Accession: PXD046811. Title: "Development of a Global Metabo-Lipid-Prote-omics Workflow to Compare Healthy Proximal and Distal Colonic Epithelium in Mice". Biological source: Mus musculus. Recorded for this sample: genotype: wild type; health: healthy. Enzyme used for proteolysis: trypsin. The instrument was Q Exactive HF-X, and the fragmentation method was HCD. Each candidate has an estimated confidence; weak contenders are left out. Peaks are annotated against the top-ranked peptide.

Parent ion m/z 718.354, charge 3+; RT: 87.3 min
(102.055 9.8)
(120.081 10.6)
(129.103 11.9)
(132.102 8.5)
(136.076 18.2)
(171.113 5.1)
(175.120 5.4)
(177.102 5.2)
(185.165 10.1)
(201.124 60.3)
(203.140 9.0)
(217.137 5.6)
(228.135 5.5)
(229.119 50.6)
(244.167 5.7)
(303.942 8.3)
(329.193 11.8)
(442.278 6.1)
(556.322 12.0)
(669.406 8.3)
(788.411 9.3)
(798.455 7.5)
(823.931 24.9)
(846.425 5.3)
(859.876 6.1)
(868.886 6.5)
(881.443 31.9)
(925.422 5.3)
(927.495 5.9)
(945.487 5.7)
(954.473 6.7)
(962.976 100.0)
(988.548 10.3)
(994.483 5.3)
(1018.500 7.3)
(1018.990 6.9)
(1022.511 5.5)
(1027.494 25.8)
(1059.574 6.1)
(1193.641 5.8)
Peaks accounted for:
175.120 → y1 +R
329.193 → y3 +GP
442.278 → y4 +L
556.322 → y5 +N
669.406 → y6 +L
798.455 → y7 +E
927.495 → y8 +E
788.411 → y13++
823.931 → y14++ +A
881.443 → y15++ +D
962.976 → y16++ +Y
1027.494 → y17++ +E
229.119 → b2 +VE
1018.500 → y17-H2O++
1018.990 → y17-NH3++
201.124 → a2
171.113 → internal LG
228.135 → internal LN
102.055 → immonium E
136.076 → immonium Y
Interpretation: VEYDAYRTDLEELNLGPR
Match confidence: near certain
Not ruled out: n/a
Formula: C94H145N25O33 | Theoretical neutral mass: 2152.0437 Da | Share of listed intensity explained: 74% | Bonds covered: 12 of 17 | Stretches of unproven order: Y6-L10, G16-P17